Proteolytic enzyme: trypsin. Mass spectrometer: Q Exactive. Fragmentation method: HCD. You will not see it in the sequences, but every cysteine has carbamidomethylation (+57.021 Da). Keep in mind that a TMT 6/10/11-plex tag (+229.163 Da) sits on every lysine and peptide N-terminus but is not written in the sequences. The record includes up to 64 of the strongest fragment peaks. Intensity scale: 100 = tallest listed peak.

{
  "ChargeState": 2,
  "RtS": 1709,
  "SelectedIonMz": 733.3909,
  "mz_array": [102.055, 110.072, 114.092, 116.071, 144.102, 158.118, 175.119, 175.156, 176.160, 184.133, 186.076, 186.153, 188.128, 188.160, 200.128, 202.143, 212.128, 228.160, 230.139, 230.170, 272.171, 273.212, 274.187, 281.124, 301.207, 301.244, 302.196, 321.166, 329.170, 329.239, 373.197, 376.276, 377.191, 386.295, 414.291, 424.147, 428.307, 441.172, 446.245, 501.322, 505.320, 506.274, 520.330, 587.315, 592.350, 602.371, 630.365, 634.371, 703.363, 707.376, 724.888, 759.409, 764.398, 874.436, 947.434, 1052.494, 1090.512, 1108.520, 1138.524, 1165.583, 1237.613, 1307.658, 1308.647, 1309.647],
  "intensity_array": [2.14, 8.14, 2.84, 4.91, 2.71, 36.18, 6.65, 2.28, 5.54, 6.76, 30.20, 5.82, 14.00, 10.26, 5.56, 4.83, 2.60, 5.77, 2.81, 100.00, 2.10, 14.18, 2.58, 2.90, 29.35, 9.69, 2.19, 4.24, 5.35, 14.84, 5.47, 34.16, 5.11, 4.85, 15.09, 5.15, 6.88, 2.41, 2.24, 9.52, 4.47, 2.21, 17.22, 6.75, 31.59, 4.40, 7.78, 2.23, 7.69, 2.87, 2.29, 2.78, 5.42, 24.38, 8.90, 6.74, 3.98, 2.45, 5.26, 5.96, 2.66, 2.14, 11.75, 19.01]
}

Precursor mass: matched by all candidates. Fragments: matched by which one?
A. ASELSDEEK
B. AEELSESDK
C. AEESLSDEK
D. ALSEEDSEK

Choose D, ALSEEDSEK.

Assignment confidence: high
Identified fragments:
y_1: 376.28
y_2: 505.32
y_3: 592.35
y_4: 707.38
y_7: 1052.49
y_8: 1165.58
b_1: 301.21
b_2: 414.29
b_3: 501.32
b_4: 630.37
b_5: 759.41
b_6: 874.44
b_8: 1090.51
a_1: 273.21
a_2: 386.30
a_4: 602.37
E immonium: 102.06
cleaved tag: 230.17